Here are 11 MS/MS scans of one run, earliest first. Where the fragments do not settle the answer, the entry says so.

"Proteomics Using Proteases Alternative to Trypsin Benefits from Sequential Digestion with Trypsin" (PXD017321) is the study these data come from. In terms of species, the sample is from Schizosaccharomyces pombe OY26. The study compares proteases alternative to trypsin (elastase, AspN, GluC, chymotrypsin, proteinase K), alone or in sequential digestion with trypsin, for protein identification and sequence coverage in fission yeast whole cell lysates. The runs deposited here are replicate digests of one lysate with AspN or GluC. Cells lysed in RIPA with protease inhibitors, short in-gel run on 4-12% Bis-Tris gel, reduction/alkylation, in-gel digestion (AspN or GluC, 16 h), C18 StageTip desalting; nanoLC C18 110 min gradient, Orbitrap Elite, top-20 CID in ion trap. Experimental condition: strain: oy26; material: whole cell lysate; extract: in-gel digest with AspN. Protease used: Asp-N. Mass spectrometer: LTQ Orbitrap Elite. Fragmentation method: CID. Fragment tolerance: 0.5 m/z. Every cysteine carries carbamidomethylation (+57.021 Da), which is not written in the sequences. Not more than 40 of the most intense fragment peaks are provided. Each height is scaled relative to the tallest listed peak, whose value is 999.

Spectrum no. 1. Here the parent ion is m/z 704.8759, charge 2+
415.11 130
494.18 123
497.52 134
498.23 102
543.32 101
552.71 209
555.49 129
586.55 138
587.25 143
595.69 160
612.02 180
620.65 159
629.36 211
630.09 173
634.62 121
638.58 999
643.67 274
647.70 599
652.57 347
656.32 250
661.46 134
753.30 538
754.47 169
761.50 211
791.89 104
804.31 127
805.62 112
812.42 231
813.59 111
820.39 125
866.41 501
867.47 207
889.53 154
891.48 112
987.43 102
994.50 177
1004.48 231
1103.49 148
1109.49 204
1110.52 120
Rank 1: DALDKIRYQSLS
Chance of being right: 99%
Other candidates: n/a
Mods: none | Theoretical neutral mass: 1407.7358 Da | Backbone bonds with an ion: 9 of 11 | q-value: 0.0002 | Species: Schizosaccharomyces pombe | Order taken from the database: Y8-Q9, S10-L11
What each peak is: 647.70 -> y11^2+, 753.30 -> y6, 866.41 -> y7, 652.57 -> b11^2+, 656.32 -> b6, 812.42 -> b7, 867.47 -> y7 isotope, 1109.49 -> y9, 612.02 -> y10^2+, 994.50 -> y8, 754.47 -> y6 isotope, 1103.49 -> b9, 415.11 -> b4, 555.49 -> y9^2+, 1110.52 -> y9 isotope, 813.59 -> b7 isotope

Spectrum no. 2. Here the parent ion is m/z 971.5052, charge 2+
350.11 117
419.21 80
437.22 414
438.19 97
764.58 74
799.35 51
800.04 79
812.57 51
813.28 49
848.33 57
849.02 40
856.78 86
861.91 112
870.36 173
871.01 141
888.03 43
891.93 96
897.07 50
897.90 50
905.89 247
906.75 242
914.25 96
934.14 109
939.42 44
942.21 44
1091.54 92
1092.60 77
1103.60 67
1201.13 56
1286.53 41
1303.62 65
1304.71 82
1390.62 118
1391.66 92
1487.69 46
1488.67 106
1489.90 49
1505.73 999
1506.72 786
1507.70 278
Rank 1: DALDKIRYQSLSDPHAL
Chance of being right: 99%
Other candidates: n/a
Mods: none | Theoretical neutral mass: 1940.9956 Da | Backbone bonds with an ion: 8 of 16 | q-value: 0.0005 | Species: Schizosaccharomyces pombe | Order taken from the database: A2-D4, K5-R7, Y8-Q9, S10-L11, P14-A16
What each peak is: 1505.73 -> b13, 1506.72 -> b13 isotope, 437.22 -> y4, 905.89 -> b16^2+, 1390.62 -> b12, 1488.67 -> b13-NH3, 438.19 -> y4 isotope, 914.25 -> y16^2+, 1391.66 -> b12 isotope, 419.21 -> y4-H2O, 764.58 -> y13^2+, 1103.60 -> b9, 1303.62 -> b11, 812.57 -> b7, 1487.69 -> b13-H2O

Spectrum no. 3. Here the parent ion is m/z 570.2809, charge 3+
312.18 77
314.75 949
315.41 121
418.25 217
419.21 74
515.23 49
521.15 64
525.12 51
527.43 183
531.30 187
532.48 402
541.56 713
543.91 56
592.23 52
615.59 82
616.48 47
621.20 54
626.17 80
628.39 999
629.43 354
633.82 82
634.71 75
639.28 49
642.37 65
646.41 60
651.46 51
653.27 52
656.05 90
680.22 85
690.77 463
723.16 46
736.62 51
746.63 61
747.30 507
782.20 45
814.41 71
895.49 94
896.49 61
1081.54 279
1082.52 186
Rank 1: DTIIHWEGEPINRE
Chance of being right: 99%
Other candidates: n/a
Mods: none | Theoretical neutral mass: 1707.8216 Da | Backbone bonds with an ion: 7 of 13 | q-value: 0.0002 | Species: Schizosaccharomyces pombe | Order taken from the database: D1-T2, H5-E7, G8-E9, N12-E14
What each peak is: 628.39 -> y5, 314.75 -> y5^2+, 541.56 -> b9^2+, 747.30 -> y12^2+, 690.77 -> y11^2+, 629.43 -> y5 isotope, 1081.54 -> b9, 418.25 -> y3, 531.30 -> y4, 1082.52 -> b9 isotope, 895.49 -> b7, 633.82 -> y10^2+, 312.18 -> b3-H2O, 419.21 -> y3 isotope, 814.41 -> y7, 896.49 -> b7 isotope, 646.41 -> b11^2+

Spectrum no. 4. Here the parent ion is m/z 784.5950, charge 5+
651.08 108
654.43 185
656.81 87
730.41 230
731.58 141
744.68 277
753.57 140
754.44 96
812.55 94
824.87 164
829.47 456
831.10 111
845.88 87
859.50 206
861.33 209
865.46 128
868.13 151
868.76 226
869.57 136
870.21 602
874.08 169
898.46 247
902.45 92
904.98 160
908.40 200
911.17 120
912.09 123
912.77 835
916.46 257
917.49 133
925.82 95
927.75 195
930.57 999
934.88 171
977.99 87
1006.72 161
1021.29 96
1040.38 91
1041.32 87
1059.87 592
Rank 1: DSAGIYHGTSEAQHERLNVYFNEAAGGKYVPRAVLV
Chance of being right: 90%
Other candidates: n/a
Mods: none | Theoretical neutral mass: 3917.9449 Da | Backbone bonds with an ion: 4 of 35 | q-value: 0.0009 | Species: Schizosaccharomyces pombe | Order taken from the database: D1-T9, S10-K28, P31-V36
What each peak is: 916.46 -> y8, 654.43 -> y6, 753.57 -> y7, 917.49 -> y8 isotope, 902.45 -> b9

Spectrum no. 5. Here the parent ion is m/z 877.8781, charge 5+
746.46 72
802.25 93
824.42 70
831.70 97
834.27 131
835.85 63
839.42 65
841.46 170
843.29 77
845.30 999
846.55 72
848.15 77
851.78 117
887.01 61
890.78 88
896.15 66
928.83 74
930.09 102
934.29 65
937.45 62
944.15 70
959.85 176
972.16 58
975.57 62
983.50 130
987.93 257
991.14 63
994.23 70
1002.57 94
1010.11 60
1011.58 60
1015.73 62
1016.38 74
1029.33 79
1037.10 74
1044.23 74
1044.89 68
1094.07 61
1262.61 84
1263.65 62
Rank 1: DPNLTEYEKEKLQERLAKLSGGIAVIKVGGSSEVEVNEKK
Chance of being right: 90%
Other candidates: n/a
Mods: none | Theoretical neutral mass: 4384.3490 Da | Backbone bonds with an ion: 7 of 39 | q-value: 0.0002 | Species: Schizosaccharomyces pombe | Order taken from the database: D1-L19, S20-G22, I23-A24, I26-V28, G29-E33, E35-K40
What each peak is: 845.30 -> y7, 834.27 -> b22^3+, 851.78 -> y16^2+, 802.25 -> y15^2+, 1262.61 -> y12, 1044.23 -> y21^2+, 746.46 -> y6, 1263.65 -> y12 isotope

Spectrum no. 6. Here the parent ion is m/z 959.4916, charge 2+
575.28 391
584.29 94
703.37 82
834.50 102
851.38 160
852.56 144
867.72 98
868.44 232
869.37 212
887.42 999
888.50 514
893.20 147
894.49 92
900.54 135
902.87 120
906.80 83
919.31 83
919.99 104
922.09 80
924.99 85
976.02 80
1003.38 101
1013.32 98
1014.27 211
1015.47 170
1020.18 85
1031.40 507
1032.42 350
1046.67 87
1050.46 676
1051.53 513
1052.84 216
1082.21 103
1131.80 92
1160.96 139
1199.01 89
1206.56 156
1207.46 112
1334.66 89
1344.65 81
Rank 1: DINQIQGVYPSKPPFTN
Chance of being right: 90%
Other candidates: n/a
Mods: none | Theoretical neutral mass: 1916.9632 Da | Backbone bonds with an ion: 6 of 16 | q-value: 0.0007 | Species: Schizosaccharomyces pombe | Order taken from the database: D1-I5, G7-V8, P10-S11, P13-N17
What each peak is: 887.42 -> y8, 1050.46 -> y9, 888.50 -> y8 isotope, 1051.53 -> y9 isotope, 1031.40 -> b9, 575.28 -> y5, 1032.42 -> b9 isotope, 868.44 -> b8, 851.38 -> b8-NH3, 1206.56 -> y11, 1207.46 -> y11 isotope, 584.29 -> b5, 1334.66 -> y12, 703.37 -> y6

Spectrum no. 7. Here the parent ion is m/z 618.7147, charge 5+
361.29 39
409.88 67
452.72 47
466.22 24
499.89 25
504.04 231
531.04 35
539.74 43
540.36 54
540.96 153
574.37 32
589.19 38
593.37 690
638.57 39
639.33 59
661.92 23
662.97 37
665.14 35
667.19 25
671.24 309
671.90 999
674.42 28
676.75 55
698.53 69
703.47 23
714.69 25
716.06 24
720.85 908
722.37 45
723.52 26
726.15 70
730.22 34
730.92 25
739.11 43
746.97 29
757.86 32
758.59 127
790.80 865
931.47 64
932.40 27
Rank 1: DGQKYEPLFPYFKSTFGERAFKLYSA
Chance of being right: 60%
Other candidates: n/a
What each peak is: 720.85 -> y18^3+, 790.80 -> y20^3+, 931.47 -> b8, 739.11 -> y13^2+, 932.40 -> b8 isotope

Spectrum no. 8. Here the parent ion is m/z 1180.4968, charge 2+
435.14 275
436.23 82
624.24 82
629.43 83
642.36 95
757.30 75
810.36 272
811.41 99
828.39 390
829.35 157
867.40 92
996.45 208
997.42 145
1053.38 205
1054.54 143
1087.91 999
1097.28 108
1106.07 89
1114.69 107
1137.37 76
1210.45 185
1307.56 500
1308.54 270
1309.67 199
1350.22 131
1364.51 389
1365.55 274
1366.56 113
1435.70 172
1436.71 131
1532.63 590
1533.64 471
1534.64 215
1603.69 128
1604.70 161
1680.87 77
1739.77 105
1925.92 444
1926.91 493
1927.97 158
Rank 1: DAPEESKAPAGPPGMGGMGGMPGMM
Chance of being right: 99%
Other candidates: n/a
Mods: none | Theoretical neutral mass: 2358.9775 Da | Backbone bonds with an ion: 12 of 24 | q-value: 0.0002 | Species: Schizosaccharomyces pombe | Order taken from the database: D1-A2, P3-S6, P9-A10, G14-M15, G16-M18, G19-M21, P22-M24
What each peak is: 1087.91 -> y23^2+, 1532.63 -> y17, 1307.56 -> y14, 1926.91 -> b21 isotope, 1533.64 -> y17 isotope, 1925.92 -> b21, 828.39 -> b8, 1364.51 -> y15, 435.14 -> y4, 1365.55 -> y15 isotope, 810.36 -> b8-H2O, 1308.54 -> y14 isotope, 996.45 -> b10, 1053.38 -> b11, 1210.45 -> y13, 1435.70 -> b15, 829.35 -> b8 isotope, 997.42 -> b10 isotope, 1054.54 -> b11 isotope, 1436.71 -> b15 isotope, 1603.69 -> y18, 1106.07 -> b24^2+, 629.43 -> b6, 436.23 -> y4 isotope, 624.24 -> b13^2+, 1680.87 -> b18, 757.30 -> b7

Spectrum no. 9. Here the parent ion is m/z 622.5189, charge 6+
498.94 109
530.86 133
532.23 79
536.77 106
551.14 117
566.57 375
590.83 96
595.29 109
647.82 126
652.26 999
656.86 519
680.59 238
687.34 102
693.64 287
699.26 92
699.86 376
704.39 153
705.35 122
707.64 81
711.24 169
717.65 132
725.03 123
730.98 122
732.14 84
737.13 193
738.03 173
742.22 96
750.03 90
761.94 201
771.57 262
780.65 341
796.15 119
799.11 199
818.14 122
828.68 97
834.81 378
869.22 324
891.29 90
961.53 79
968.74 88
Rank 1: DPIRILVKKDELTLEGIKQFYVAVEKEEWKL
Chance of being right: 90%
Other candidates: n/a
Mods: none | Theoretical neutral mass: 3729.0757 Da | Backbone bonds with an ion: 6 of 30 | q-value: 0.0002 | Species: Schizosaccharomyces pombe | Order taken from the database: D1-I5, L6-K9, D10-L14, E15-V22, A23-V24, E25-K26, E27-L31
What each peak is: 699.86 -> y17^3+, 566.57 -> y9^2+, 704.39 -> y5, 818.14 -> b14^2+, 595.29 -> b5, 687.34 -> y5-NH3, 961.53 -> y7, 532.23 -> b9^2+

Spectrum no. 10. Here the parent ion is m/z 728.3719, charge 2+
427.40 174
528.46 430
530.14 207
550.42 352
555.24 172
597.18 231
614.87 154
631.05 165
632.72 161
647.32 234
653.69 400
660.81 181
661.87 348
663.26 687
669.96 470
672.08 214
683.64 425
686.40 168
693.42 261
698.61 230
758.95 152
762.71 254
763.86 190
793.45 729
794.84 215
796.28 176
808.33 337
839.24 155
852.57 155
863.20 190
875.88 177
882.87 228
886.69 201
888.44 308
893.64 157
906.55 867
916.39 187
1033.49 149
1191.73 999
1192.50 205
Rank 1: DLTGYITEGQIFV
Chance of being right: 90%
Other candidates: n/a
Mods: none | Theoretical neutral mass: 1454.7293 Da | Backbone bonds with an ion: 4 of 12 | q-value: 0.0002 | Species: Schizosaccharomyces pombe | Order taken from the database: D1-Y5, T7-E8, G9-I11, F12-V13
What each peak is: 1191.73 -> b11, 906.55 -> y8, 793.45 -> y7, 663.26 -> b6, 550.42 -> b5, 893.64 -> b8

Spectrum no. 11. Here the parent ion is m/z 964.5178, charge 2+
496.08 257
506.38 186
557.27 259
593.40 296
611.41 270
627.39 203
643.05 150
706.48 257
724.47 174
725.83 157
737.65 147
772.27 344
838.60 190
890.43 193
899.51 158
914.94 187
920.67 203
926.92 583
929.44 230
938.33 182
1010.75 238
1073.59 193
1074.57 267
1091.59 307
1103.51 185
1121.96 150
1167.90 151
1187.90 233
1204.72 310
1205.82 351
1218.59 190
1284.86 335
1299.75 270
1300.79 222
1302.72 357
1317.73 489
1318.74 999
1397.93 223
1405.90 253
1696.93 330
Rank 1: DLATILYETALLSSGFTL
Chance of being right: 60%
Other candidates: n/a
What each peak is: 1317.73 -> b12, 1204.72 -> b11, 1091.59 -> b10, 593.40 -> y6-H2O, 611.41 -> y6, 1299.75 -> b12-H2O, 706.48 -> y7-H2O, 1300.79 -> b12-H2O isotope, 627.39 -> b6, 1073.59 -> b10-H2O, 890.43 -> y9-H2O, 506.38 -> y5-H2O, 724.47 -> y7